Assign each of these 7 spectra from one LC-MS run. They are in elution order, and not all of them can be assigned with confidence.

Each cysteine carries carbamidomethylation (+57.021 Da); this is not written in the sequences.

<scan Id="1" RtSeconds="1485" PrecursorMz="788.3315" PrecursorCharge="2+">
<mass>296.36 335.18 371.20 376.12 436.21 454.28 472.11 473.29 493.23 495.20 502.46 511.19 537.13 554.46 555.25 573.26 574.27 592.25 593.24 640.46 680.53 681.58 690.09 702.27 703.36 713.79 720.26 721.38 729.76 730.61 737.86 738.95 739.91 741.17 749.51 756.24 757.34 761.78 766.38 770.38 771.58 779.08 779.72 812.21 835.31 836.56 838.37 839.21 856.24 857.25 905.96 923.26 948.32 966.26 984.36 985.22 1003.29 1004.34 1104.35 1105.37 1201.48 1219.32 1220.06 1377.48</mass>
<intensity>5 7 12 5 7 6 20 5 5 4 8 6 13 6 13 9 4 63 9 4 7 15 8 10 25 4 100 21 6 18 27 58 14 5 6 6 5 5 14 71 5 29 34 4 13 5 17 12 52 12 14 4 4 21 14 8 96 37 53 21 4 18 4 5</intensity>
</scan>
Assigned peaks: 335.18 [y2]; 495.20 [y3]; 592.25 [y4]; 720.26 [y5]; 835.31 [y6]; 1003.29 [y8]; 1104.35 [y9]; 1219.32 [y10]; 1377.48 [y12]; 737.86 [y13++]; 472.11 [b5]; 573.26 [b6]; 741.17 [b8]; 856.24 [b9]; 984.36 [b10]; 702.27 [y5-H2O]; 1201.48 [y10-H2O]; 555.25 [b6-H2O]; 966.26 [b10-H2O]; 779.08 [p-H2O++]; 473.29 [b5 13C]; 593.24 [y4 13C]; 721.38 [y5 13C]; 857.25 [b9 13C]; 985.22 [b10 13C]; 1004.34 [y8 13C]; 1105.37 [y9 13C]
Interpretation: TPGTDTPADQPCCR
Estimated probability: 0.99
Runners-up: n/a
Formula: C61H98N20O25S2 | Source protein: Endophilin-A3 (Sh3gl3, Q62421) | Neutral mass: 1574.648 Da

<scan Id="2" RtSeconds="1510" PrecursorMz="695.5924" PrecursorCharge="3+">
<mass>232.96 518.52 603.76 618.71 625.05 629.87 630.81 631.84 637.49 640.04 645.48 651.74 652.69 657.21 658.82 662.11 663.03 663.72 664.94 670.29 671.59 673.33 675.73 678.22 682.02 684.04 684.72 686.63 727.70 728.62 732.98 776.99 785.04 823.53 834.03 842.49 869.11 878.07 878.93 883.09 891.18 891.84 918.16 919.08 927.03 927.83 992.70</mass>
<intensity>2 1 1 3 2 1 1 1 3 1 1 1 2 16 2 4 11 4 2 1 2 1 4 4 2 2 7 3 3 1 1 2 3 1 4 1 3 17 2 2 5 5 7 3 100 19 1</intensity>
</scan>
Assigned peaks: 776.99 [y12++]; 834.03 [y13++]; 927.03 [y15++]; 232.96 [b2]; 727.70 [y12-H3PO4++]; 785.04 [y13-H3PO4++]; 878.07 [y15-H3PO4++]; 663.03 [p-H3PO4+++]
Interpretation: TMADNSS[Phospho]DEYEEDNKEK
Estimated probability: 0.75
Runners-up: TMADNS[Phospho]SDEYEEDNKEK (0.20)
Too few site-determining ions to place the modification firmly.
Source protein: Intraflagellar transport protein 46 homolog (Ift46, A0A5F8MPR6) | Neutral mass: 2083.755 Da

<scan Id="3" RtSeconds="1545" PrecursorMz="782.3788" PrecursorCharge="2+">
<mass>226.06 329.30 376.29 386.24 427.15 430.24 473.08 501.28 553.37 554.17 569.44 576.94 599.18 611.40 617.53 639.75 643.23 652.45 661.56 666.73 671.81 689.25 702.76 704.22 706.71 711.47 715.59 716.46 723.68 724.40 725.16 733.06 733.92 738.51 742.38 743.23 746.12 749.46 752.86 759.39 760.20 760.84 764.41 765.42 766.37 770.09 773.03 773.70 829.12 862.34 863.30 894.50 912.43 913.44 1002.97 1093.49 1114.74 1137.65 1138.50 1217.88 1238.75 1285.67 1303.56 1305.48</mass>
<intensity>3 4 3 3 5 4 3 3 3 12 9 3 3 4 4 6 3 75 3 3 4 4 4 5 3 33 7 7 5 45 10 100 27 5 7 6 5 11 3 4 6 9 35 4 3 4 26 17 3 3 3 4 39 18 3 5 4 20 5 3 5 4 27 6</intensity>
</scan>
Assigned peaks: 430.24 [y4]; 501.28 [y5]; 716.46 [y7]; 912.43 [y9]; 1238.75 [y12]; 427.15 [b4]; 652.45 [b6]; 749.46 [b7]; 894.50 [y9-H2O]; 554.17 [b6-H3PO4]; 569.44 [y11++ or b12-H3PO4++]; 1137.65 [y11 or b12-H3PO4]; 733.06 [p-H3PO4++]; 773.70 [p-H2O++]; 913.44 [y9 13C]
Interpretation: S[Phospho]GTTPKPVTNATPGR
Estimated probability: 0.40
Runners-up: SGT[Phospho]TPKPVTNATPGR (0.30); SGTT[Phospho]PKPVTNATPGR (0.25)
Too few site-determining ions to place the modification firmly.
Neutral mass: 1562.743 Da

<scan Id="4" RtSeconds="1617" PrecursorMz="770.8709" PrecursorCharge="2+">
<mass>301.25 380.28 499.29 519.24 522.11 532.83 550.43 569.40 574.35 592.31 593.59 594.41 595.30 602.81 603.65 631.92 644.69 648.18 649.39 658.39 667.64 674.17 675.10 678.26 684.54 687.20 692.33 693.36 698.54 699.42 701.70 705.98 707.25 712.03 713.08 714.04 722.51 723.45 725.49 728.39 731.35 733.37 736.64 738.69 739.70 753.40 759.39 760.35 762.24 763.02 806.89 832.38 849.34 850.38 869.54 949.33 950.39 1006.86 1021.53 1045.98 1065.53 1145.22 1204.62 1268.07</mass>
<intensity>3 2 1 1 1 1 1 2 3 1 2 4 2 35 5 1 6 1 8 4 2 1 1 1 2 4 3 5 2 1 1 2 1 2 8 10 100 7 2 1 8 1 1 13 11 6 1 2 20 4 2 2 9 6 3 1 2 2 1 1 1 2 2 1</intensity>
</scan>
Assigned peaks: 301.25 [y3]; 849.34 [y8]; 602.81 [y11++]; 692.33 [b6]; 574.35 [y6-H2O]; 832.38 [y8-NH3]; 594.41 [b6-H3PO4]
Interpretation: VGT[Phospho]PTRPCPPPPGK
Estimated probability: 0.85
Runners-up: n/a
Formula: C64H106N19O21PS | Source protein: Epidermal growth factor receptor substrate 15 (Eps15, P42567) | Neutral mass: 1539.727 Da

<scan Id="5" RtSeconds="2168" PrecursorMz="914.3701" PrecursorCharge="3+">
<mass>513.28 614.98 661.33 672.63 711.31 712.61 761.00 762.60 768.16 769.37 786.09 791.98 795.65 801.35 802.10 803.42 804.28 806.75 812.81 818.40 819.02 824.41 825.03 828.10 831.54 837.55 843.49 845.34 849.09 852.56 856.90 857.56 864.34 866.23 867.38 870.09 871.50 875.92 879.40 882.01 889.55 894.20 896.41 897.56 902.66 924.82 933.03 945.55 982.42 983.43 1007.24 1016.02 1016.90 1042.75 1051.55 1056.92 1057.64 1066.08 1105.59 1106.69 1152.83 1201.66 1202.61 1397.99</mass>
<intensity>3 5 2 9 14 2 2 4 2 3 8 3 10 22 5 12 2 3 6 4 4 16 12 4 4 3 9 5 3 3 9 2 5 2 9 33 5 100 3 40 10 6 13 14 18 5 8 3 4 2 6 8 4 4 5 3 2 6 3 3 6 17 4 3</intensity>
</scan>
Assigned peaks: 711.31 [y7]; 897.56 [y9]; 672.63 [y13++]; 803.42 [y15++]; 889.55 [y17++]; 933.03 [y18++]; 982.42 [y19++]; 1201.66 [y23++]; 801.35 [y23+++]; 786.09 [b15++]; 1016.02 [b19++]; 866.23 [b9-H3PO4]; 882.01 [p-H3PO4+++]
Interpretation: ATS[Phospho]PSSS[Phospho]VSGDFDDGHHSVPTPGPSR
Estimated probability: 0.55
Runners-up: ATS[Phospho]PS[Phospho]SSVSGDFDDGHHSVPTPGPSR (0.10); AT[Phospho]SPSSS[Phospho]VSGDFDDGHHSVPTPGPSR (0.10); ATS[Phospho]PSS[Phospho]SVSGDFDDGHHSVPTPGPSR (0.10)
Too few site-determining ions to place the modification firmly.
Neutral mass: 2740.088 Da

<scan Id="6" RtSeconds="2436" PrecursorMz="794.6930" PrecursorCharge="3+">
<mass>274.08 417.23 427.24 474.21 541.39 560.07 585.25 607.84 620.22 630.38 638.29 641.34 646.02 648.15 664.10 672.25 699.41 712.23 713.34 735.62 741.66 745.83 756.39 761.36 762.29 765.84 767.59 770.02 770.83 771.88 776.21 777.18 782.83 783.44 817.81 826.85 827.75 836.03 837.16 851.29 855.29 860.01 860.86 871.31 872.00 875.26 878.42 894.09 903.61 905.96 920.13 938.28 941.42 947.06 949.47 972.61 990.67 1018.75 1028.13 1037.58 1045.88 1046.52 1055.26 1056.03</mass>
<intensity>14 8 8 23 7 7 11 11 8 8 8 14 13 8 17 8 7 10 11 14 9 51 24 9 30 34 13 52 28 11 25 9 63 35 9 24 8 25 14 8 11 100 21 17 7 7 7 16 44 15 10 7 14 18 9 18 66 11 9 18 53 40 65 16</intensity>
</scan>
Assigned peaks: 474.21 [y4]; 641.34 [y5]; 712.23 [y6]; 783.44 [y7]; 541.39 [y14+++]; 860.01 [y15++]; 903.61 [y16++]; 947.06 [y17++]; 990.67 [y18++]; 1055.26 [y19++]; 765.84 [y20+++]; 274.08 [b2]; 664.10 [b6]; 761.36 [b7]; 836.03 [b15++]; 871.31 [b16++]; 941.42 [y18-H3PO4++]; 826.85 [b15-H2O++]; 905.96 [b17-H3PO4++]; 762.29 [p-H3PO4+++]
Interpretation: SWESSSPVDRPELEAAS[Phospho]PTTR
Estimated probability: 0.99
Runners-up: n/a
Formula: C97H153N28O40P | Source protein: Zinc finger C3HC-type protein 1 (Zc3hc1, Q80YV2) | Neutral mass: 2381.057 Da

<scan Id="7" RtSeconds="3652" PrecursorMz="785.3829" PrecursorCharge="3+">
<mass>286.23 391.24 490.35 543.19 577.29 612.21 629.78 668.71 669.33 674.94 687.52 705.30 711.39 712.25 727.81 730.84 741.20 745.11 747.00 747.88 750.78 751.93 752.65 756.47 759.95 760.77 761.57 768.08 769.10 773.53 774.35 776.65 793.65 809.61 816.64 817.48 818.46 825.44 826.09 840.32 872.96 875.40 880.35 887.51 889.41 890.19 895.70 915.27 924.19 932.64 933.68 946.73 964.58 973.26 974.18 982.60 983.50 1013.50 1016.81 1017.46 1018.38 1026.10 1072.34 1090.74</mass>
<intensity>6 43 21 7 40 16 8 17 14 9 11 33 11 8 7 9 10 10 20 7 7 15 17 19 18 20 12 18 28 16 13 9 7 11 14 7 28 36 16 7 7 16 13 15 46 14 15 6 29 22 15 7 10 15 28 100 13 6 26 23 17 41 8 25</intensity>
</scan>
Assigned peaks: 391.24 [y3]; 490.35 [y4]; 577.29 [y5]; 705.30 [y6]; 818.46 [y7]; 773.53 [b7]; 612.21 [b11++]; 668.71 [b12++]; 769.10 [b14++]; 825.44 [b15++]; 889.41 [b16++]; 982.60 [b18++]; 1026.10 [b19++]; 1090.74 [b20++]; 286.23 [y2-H2O]; 759.95 [b14-H2O++]; 776.65 [b15-H3PO4++]; 816.64 [b15-H2O++]; 840.32 [b16-H3PO4++]
Interpretation: SRESANQPS[Phospho]SVLSLLQSVSER
Estimated probability: 0.45
Runners-up: SRESANQPSS[Phospho]VLSLLQSVSER (0.45)
Too few site-determining ions to place the modification firmly.
Source protein: Beta/gamma crystallin domain-containing protein 3 (Crybg3, Q80W49) | Neutral mass: 2353.127 Da

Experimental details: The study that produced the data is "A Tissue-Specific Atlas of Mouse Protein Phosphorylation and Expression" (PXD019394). This sample is of Mus musculus origin. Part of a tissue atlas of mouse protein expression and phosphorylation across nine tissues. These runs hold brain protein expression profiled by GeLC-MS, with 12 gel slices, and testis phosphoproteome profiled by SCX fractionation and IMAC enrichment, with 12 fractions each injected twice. Recorded for this sample: run type: fraction series; material: testis; extract: phosphopeptides, SCX-IMAC enrichment; fraction: 8. Digestion enzyme: trypsin. Precursors were fragmented using CID; instrument: LTQ Orbitrap. Fragment masses are of low resolution, good to about 0.5 m/z.